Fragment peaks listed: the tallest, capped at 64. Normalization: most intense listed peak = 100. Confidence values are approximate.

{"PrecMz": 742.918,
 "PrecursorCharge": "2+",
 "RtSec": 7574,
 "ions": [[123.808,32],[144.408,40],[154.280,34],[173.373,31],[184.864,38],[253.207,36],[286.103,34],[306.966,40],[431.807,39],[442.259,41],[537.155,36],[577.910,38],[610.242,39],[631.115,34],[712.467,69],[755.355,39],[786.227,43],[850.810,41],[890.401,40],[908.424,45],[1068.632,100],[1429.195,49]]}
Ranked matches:
1) SESLGDALPLIITR (0.60)
Precursor neutral mass: 1483.821 Da
Assigned peaks: 286.103 = b3-H2O | 712.467 = y6 | 755.355 = b8-H2O | 1068.632 = y10

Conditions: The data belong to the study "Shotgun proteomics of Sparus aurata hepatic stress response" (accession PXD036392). This one is from Sparus aurata. Recorded for this sample: material: liver; trial: net handling; time: 45 days. Protease for the digest: trypsin. For these measurements the instrument was Q Exactive.